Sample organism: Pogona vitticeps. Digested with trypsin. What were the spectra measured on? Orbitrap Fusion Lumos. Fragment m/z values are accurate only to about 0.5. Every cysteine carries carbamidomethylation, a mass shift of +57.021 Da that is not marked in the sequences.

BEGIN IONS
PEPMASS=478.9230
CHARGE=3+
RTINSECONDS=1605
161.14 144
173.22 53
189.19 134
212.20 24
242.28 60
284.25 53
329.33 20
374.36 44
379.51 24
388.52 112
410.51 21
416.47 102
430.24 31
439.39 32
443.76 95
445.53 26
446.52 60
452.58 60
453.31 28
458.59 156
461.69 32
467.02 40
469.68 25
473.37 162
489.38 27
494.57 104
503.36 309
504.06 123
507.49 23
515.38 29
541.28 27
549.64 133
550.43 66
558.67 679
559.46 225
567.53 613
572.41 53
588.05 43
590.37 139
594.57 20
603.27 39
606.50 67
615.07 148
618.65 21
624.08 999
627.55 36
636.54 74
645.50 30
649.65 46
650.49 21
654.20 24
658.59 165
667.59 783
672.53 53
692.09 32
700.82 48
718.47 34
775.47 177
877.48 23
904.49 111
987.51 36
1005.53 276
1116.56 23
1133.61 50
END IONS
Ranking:
1) TSIQTEGKTDRAK, probability 0.99
Mods: none
Monoisotopic mass: 1433.7474 Da
Precursor error: -0.2 ppm
Backbone bonds with an ion: 10 of 12
Protein: Catenin alpha-3 isoform X1 (CTNNA3, A0ABM5G0V6)
Observed mass: 1433.747 Da
Stretches of unproven order: R11-K13
Annotation:
  624.08 y11²⁺
  667.59 y12²⁺
  567.53 y10²⁺
  503.36 y9²⁺
  1005.53 y9
  775.47 y7
  658.59 y12-H2O²⁺
  615.07 y11-H2O²⁺
  161.14 a2
  590.37 y5
  189.19 b2
  388.52 y7²⁺
  904.49 y8
  416.47 y11³⁺
  443.76 y8-H2O²⁺
  572.41 y5-H2O
  284.25 b3-H2O
  1133.61 y10
  374.36 y3
  987.51 y9-H2O
  718.47 y6
  430.24 b4
  489.38 y4
  1116.56 y10-NH3